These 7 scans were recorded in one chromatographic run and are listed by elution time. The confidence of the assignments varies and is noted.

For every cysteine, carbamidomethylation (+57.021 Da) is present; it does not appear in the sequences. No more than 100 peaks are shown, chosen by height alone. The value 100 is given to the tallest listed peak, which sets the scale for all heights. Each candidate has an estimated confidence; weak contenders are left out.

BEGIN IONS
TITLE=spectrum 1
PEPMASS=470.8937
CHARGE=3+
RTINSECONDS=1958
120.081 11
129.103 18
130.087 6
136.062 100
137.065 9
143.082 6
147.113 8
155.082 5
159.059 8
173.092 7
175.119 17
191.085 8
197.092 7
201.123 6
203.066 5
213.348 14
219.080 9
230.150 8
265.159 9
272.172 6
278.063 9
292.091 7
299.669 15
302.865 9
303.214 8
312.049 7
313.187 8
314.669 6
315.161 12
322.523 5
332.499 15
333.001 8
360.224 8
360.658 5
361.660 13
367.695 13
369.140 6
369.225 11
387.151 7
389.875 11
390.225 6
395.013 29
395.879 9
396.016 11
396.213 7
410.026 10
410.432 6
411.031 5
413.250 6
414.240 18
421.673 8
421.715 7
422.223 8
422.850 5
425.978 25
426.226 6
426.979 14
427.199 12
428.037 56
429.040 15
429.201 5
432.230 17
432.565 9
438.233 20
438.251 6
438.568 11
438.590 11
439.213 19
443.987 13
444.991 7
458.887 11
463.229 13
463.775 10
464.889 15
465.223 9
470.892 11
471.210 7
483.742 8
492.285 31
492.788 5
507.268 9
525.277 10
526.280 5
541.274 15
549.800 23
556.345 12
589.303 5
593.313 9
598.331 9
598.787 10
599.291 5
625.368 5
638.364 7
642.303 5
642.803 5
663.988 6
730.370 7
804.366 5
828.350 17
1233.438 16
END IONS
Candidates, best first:
1. KPPKRT(ph)SS(ph)PPR - 0.35
2. KPPKRTS(ph)S(ph)PPR - 0.10
The fragments leave the site open.
Neutral mass: 1409.659 Da
Assignments (top candidate): 175.12 is y1, 272.17 is y2, 369.23 is y3, 438.23 is b7(2+), 438.25 is y4-H3PO4, 464.89 is parent-H2O(3+), 465.22 is parent-H2O(3+)+i, 470.89 is parent(3+), 525.28 is y5-H3PO4, 526.28 is y5-H3PO4+i

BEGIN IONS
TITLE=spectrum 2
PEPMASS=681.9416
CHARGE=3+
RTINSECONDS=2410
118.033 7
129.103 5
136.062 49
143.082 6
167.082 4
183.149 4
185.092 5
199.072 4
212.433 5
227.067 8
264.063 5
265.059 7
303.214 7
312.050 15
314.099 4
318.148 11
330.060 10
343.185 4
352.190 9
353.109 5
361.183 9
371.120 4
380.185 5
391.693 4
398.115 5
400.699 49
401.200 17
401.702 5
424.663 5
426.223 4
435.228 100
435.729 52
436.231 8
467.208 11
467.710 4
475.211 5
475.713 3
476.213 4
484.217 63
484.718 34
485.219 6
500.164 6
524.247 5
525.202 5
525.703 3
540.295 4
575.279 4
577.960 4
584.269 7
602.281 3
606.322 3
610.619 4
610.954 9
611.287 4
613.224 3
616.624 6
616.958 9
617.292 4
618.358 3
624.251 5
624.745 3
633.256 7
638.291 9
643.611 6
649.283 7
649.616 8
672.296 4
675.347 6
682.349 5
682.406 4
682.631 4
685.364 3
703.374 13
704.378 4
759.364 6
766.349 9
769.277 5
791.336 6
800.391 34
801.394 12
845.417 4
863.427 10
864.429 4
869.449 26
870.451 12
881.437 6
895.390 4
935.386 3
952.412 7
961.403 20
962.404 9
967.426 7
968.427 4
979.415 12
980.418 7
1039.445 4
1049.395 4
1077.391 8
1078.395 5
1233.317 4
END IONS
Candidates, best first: no confident match
Neutral mass: 2042.803 Da

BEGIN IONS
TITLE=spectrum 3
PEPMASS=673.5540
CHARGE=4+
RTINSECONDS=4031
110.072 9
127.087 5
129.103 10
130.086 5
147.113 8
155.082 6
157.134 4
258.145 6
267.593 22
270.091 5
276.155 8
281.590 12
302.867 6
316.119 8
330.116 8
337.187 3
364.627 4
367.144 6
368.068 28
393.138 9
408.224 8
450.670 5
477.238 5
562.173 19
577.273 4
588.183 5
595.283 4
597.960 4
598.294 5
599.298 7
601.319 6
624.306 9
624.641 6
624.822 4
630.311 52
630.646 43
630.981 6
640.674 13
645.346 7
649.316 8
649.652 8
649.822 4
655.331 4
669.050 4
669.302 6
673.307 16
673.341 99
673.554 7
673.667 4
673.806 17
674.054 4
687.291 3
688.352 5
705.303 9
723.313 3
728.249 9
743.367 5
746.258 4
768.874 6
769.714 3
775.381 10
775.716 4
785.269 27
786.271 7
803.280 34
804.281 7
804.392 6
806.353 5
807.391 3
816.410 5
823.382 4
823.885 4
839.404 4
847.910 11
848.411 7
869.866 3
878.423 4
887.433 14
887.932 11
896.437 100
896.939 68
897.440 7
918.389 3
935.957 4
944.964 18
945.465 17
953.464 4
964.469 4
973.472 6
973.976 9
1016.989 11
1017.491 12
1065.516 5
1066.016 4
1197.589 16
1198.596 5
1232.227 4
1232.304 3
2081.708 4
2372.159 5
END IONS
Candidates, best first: unassigned
Neutral mass: 2690.187 Da

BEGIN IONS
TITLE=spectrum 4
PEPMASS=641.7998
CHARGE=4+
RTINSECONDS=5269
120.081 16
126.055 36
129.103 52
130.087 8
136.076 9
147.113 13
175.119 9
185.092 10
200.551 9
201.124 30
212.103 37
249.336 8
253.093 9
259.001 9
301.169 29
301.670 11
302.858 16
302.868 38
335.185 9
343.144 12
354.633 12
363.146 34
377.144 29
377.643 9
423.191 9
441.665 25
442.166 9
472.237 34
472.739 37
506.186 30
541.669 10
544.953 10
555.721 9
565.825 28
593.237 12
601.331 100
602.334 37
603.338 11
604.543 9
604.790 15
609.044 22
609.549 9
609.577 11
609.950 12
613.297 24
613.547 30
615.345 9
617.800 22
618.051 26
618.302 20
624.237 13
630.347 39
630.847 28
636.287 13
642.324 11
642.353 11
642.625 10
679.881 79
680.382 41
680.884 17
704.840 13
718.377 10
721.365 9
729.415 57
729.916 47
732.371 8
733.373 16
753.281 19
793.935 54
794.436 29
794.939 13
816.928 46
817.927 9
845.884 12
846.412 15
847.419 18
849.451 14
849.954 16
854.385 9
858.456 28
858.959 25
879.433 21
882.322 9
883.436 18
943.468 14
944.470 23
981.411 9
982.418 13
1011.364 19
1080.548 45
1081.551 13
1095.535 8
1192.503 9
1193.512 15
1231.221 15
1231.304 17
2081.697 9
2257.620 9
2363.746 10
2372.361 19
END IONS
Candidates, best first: unidentified
Neutral mass: 2563.170 Da

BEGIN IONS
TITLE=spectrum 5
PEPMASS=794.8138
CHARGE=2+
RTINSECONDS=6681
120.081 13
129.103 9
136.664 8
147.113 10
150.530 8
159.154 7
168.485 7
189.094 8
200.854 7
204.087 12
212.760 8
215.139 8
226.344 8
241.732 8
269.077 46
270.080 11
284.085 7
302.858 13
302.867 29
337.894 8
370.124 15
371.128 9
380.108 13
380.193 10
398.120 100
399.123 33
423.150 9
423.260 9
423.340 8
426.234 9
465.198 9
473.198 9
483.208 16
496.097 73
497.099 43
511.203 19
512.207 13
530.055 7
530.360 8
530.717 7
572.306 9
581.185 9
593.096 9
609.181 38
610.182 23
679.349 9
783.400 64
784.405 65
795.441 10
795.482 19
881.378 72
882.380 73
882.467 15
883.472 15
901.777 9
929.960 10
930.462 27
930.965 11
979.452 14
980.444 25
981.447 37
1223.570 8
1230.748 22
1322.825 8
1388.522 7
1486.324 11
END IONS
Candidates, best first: not identified
Neutral mass: 1587.613 Da

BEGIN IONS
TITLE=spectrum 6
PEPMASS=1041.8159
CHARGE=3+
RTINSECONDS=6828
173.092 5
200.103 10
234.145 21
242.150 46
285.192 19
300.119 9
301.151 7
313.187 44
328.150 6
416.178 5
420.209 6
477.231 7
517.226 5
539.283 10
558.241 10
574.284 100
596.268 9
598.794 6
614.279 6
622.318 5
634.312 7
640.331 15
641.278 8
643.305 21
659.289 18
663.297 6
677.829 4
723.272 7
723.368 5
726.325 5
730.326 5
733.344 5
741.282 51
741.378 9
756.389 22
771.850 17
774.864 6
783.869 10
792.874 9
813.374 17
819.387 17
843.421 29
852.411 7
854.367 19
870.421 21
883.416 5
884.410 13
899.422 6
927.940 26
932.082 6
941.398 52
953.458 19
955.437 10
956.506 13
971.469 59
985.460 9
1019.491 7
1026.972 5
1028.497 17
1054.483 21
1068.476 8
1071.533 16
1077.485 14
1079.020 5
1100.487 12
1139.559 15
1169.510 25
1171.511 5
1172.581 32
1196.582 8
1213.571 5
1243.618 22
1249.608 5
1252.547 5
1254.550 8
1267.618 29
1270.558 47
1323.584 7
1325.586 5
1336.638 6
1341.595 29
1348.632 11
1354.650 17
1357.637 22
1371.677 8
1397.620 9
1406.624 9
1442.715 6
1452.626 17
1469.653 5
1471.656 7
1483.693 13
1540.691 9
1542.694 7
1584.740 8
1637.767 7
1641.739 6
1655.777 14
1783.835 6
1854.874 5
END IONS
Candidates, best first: unknown
Neutral mass: 3122.426 Da

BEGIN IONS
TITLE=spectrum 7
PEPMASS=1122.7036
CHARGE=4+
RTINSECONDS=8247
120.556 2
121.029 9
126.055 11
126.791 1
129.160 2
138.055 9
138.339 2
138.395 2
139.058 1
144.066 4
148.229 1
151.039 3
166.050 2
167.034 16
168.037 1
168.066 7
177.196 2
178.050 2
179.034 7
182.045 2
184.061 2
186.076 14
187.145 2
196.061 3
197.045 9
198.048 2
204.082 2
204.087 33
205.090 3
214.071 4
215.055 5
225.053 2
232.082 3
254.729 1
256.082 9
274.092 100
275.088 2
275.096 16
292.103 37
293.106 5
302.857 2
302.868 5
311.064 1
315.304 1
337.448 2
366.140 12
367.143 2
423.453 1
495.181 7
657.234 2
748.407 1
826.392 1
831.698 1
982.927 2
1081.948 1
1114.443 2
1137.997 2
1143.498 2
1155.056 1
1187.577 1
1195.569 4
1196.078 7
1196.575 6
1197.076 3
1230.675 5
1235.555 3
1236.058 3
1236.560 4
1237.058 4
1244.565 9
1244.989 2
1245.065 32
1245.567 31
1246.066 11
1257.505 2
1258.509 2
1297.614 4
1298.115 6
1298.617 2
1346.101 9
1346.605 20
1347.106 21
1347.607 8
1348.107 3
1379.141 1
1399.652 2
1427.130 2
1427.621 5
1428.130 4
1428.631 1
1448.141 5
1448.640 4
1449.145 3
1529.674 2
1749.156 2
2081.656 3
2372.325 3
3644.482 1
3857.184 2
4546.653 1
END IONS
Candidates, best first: not identified
Neutral mass: 4486.785 Da

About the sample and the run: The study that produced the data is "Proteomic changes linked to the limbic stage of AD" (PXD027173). organism=Homo sapiens. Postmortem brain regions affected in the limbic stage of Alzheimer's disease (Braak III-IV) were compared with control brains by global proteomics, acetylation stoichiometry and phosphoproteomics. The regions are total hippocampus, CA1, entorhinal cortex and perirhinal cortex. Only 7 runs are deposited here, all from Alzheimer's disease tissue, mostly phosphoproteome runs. Cryostat sections lysed in SDS/DTT, alkylated, ethanol precipitated; lysines chemically acetylated with NAS-d3 for global/acetylome, or Fe(III)-IMAC phosphopeptide enrichment; tryptic digestion; nanoLC C18 on Q Exactive HF-X, top20 or top15 DDA. Sample details: material: brain tissue, entorhinal cortex; clinical group: Alzheimer's disease (Braak stage III-IV); extract: Fe(III)-IMAC phosphopeptide enrichment. Digestion enzyme: trypsin. Fragmentation was carried out by HCD.